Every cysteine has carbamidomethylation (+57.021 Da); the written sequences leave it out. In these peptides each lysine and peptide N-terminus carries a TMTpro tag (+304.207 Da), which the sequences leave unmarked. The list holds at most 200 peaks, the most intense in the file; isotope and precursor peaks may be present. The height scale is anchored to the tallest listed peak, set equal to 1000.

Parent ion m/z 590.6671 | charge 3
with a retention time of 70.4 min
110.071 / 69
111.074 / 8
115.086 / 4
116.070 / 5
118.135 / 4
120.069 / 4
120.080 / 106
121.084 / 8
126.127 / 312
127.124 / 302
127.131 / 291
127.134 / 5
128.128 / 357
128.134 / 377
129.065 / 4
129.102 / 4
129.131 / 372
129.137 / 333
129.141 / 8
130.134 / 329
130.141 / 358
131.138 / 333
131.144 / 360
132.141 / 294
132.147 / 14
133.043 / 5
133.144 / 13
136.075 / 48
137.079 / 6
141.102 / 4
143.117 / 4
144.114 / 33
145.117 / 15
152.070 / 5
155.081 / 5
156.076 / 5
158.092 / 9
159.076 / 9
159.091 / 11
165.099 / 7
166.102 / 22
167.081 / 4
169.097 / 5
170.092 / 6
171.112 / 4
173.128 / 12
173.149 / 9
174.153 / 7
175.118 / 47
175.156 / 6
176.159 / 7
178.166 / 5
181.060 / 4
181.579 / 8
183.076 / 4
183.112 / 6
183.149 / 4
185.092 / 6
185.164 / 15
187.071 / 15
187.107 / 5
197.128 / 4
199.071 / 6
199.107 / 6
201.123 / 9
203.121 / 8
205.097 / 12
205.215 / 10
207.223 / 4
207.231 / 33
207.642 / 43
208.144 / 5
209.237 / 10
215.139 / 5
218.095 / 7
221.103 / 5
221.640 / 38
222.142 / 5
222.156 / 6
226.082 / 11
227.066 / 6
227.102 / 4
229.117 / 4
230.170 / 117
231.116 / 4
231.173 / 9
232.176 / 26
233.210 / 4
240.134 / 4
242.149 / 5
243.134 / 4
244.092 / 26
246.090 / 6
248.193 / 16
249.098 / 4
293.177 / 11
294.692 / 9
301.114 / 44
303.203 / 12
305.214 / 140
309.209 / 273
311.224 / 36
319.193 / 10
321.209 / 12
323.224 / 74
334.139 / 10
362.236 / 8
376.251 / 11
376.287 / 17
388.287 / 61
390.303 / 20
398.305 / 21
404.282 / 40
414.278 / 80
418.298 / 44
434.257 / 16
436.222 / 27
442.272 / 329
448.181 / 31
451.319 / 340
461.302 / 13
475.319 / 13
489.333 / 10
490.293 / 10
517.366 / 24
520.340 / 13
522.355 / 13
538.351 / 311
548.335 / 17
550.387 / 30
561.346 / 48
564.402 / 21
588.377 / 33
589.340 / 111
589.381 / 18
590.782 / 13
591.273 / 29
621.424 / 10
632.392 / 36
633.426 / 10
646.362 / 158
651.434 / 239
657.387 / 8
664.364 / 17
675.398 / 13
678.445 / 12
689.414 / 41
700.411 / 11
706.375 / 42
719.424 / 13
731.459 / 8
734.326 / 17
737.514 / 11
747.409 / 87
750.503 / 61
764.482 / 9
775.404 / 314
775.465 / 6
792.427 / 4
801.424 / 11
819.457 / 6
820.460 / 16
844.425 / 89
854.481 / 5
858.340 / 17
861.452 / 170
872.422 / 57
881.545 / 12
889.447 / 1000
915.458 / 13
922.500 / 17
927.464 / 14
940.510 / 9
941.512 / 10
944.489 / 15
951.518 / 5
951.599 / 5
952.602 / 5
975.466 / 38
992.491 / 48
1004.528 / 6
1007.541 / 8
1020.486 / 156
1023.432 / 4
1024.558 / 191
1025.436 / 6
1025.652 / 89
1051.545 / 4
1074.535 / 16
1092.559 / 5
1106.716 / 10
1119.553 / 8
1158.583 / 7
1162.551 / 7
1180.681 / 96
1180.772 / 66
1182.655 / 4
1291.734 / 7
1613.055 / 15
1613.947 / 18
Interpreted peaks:
451.319 y1
538.351 y2
651.434 y3
750.503 y4
881.545 y5
442.272 b1
221.640 b1++
646.362 b3
775.404 b4
889.447 b5
1020.486 b6
1119.553 b7
520.340 y2-H2O
633.426 y3-H2O
872.422 b5-NH3
436.222 b5-H2O++
414.278 a1
561.346 a2
747.409 a4
861.452 a5
992.491 a6
159.076 int. GE-CO
173.128 int. IS-CO
183.112 int. IS-H2O
187.071 int. GE
201.123 int. IS
203.121 int. MV-CO
205.097 int. FG
218.095 int. NM-CO
226.082 int. EN-H2O
231.116 int. MV
244.092 int. EN
246.090 int. NM
301.114 int. GEN
334.139 int. FGE
448.181 int. FGEN
110.071 Imm-H
120.080 Imm-F
305.214 whole tag
126.127 reporter
127.124 reporter
127.131 reporter
127.134 reporter
128.128 reporter
128.134 reporter
129.131 reporter
129.137 reporter
129.141 reporter
130.134 reporter
130.141 reporter
131.138 reporter
131.144 reporter
132.141 reporter
132.147 reporter
133.144 reporter
111.074 Imm-H 13C
121.084 Imm-F 13C
222.142 b1++ 13C
Interpretation: HFGENMVISK (prob. 0.99)
PTMs: only the fixed ones
Formula: C67[13C]14H130N16[15N]4O21S
Calculated monoisotopic mass: 1768.9791 Da
Precursor error: +0.2 ppm
Bonds covered: 8 of 9
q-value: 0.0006
Protein: Myb-binding protein 1A (Mybbp1a, Q7TPV4)
Neutral mass: 1768.979 Da
Stretches of unproven order: F2-G3

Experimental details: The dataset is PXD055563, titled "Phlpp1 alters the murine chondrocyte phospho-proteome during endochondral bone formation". The sample is from Mus musculus. Experimental condition: material: chondrocytes; extract: total protein (unenriched); fraction: 11. Cleavage enzyme: trypsin. MS instrument: Orbitrap Fusion Lumos.